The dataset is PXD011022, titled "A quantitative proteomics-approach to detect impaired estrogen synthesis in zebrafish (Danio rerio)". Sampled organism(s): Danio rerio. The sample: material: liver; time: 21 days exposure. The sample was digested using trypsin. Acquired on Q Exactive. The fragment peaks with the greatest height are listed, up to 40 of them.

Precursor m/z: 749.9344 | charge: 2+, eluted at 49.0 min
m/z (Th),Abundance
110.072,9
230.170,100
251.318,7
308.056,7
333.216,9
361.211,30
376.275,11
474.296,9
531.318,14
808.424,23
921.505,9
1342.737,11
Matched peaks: 376.28 -> y1; 361.21 -> b1; 474.30 -> b2; 531.32 -> b3; 808.42 -> b5; 921.51 -> b6; 333.22 -> a1; 230.17 -> tag ion
Best match: [TMT6plex]-MLGYNLTTK[TMT6plex]
Reliability: 99%
Modifications: a TMT 6/10/11-plex tag on the N-terminus and a TMT 6/10/11-plex tag on K9; Mass error: -5.9 ppm; Matched intensity: 86%; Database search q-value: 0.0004; Protein match: Succinate--CoA ligase [GDP-forming] subunit beta, mitochondrial (suclg2, F1R7X5); Position in protein: 120-128; Neutral mass: 1497.854 Da; Residues whose order the peaks leave open: Y4-N5